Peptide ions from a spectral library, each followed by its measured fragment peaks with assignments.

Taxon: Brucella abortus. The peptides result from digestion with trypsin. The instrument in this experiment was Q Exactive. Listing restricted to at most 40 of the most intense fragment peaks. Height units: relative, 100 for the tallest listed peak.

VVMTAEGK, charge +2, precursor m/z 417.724
120.081 3
129.103 11 y1-H2O+
130.075 5
147.113 4 y1+
155.089 5
158.093 8
159.092 9
160.079 3
171.150 100 a2+
173.092 6 int(TA)
175.119 23
199.144 22 b2+
201.104 6
204.135 30 y2+
211.100 8
215.094 9
233.097 6 int(MT)
242.617 3
286.122 11 int(MTA-H2O)
302.135 3 int(TAE)
303.178 12
304.133 3 int(MTA)
315.167 15 y3-H2O+
333.179 16 y3+
347.090 15
404.214 21 y4+
414.209 9
432.221 17
433.192 5
484.223 3
505.264 31 y5+
571.258 11
576.770 3
587.330 16
588.321 8
618.294 9 y6-H2O+
636.309 89 y6+
685.326 4
702.357 34
735.374 18 y7+
ID confidence: 99%

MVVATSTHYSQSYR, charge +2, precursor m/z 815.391
152.057 8
158.100 12
175.120 10 y1+
203.122 75 a2+
210.982 47
231.117 97 b2+
330.186 36 b3+
615.285 12 y10++
640.305 38 y5+
650.796 11 y11++
691.327 8 y12-H2O++
700.340 42 y12++
761.874 100
775.386 8
783.902 29
803.376 53 y6+
806.393 9 precursor-H2O++
940.427 52 y7+
1041.478 31 y8+
1128.508 68 y9+
1129.496 26
1229.569 71 y10+
1230.539 23
1300.597 68 y11+
1381.614 9
1399.662 42 y12+
ID confidence: 99%

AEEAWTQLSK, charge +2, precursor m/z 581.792
120.081 12
127.087 4
129.103 12 y1-H2O+
130.076 8
136.076 8
147.114 7 y1+
155.082 30
159.092 22 Imm-W
173.096 100 a2+
175.120 19
201.089 96 b2+
211.143 9
217.082 4
230.114 13 int(TQ)
234.145 20 y2+
235.146 4
258.125 8 int(AW)
272.172 18
328.696 8
330.131 22 b3+
347.231 16 y3+
416.193 8 int(WTQ)
457.279 9 y4-H2O+
458.262 8 y4-NH3+
470.205 8
475.293 15 y4+
480.268 11
484.270 7
554.342 8
576.337 48 y5+
577.330 19
613.836 8
619.278 8
762.419 43 y6+
777.347 9
833.454 36 y7+
944.487 11 y8-H2O+
962.498 38 y8+
964.475 4
1007.394 8
ID confidence: 99%

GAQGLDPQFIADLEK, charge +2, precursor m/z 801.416
129.074 18
147.113 6 y1+
186.087 5 int(QG)
199.181 3
226.118 6 int(PQ)
257.125 11 b3+
260.198 4
282.146 4
299.173 3 int(QGL)
314.145 12 b4+
325.188 5
339.166 10
373.188 11 int(PQF)
382.211 3
389.239 11 y3+
396.191 7
397.169 4
399.238 6
414.197 12 int(QGLD)
486.272 5 int(PQFI)
504.267 10 y4+
530.788 6 y9++
575.303 22 y5+
601.309 4
672.337 12 int(PQFIAD)
688.386 12 y6+
835.459 18 y7+
914.449 4 b9+
1060.570 100 y9+
1067.493 4
1175.595 30 y10+
1343.664 17
1345.698 20 y12+
1376.682 5
1456.730 4 y13-NH3+
ID confidence: 99%